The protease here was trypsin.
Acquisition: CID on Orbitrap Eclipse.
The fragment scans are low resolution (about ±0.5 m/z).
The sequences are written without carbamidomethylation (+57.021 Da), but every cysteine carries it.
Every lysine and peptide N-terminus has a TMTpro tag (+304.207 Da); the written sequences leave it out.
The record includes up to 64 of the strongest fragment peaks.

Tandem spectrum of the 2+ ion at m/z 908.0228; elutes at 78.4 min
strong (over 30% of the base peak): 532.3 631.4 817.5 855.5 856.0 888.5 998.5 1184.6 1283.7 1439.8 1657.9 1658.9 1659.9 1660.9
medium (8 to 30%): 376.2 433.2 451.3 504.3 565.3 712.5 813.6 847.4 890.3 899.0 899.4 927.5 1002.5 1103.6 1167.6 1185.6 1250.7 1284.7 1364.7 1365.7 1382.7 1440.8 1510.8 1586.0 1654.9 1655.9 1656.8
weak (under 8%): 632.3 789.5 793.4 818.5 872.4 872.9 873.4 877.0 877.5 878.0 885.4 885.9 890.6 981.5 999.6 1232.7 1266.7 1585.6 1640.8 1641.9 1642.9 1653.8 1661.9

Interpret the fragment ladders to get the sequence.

The precursor ion (m/z 908.0228, charge 2+) has a neutral mass of 1814.031 Da.

y-ion series, C-terminus onward, starting at 19.018 (water plus a proton):
y1 451.3: +432.3 = K(+304.21)
y2 565.3: +114.0 = N
y3 712.5: +147.2 = F
y4 813.6: +101.1 = T
y5 927.5: +113.9 = N
y6 998.5: +71.0 = A
y7 1184.6: +186.1 = W
y8 1283.7: +99.1 = V
y9 1382.7: +99.0 = V
y10 1439.8: +57.1 = G
The gap from the last y ion to the whole peptide (MH+) is 375.2, which corresponds to A with the terminal +304.21

b series, read from the N-terminus, beginning at a proton (1.007):
b1 376.2: +375.2 = A with the terminal +304.21
b2 433.2: +57.0 = G
b3 532.3: +99.1 = V
b4 631.4: +99.1 = V
b5 817.5: +186.1 = W
b6 888.5: +71.0 = A
b7 1002.5: +114.0 = N
b8 1103.6: +101.1 = T
b9 1250.7: +147.1 = F
b10 1364.7: +114.0 = N
From the final b ion to the full peptide (MH+, water subtracted): 432.3 = K(+304.21)

Match = AGVVWANTFNK, mass (calc.) = 1814.034 Da.

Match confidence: near certain, 99%
Assigned peaks:
b1: 376.2
b2: 433.2
y1: 451.3
a3: 504.3
b3: 532.3
y2: 565.3
b4: 631.4
b4 13C: 632.3
y3: 712.5
a5: 789.5
y4: 813.6
b5: 817.5
b5 13C: 818.5
b6: 888.5
p-H2O²⁺: 899.0
y5: 927.5
y6-NH3: 981.5
y6: 998.5
y6 13C: 999.6
b7: 1002.5
b8: 1103.6
y7-NH3: 1167.6
y7: 1184.6
y7 13C: 1185.6
b9-H2O: 1232.7
b9: 1250.7
y8-NH3: 1266.7
y8: 1283.7
y8 13C: 1284.7
b10: 1364.7
y9: 1382.7
y10: 1439.8
y10 13C: 1440.8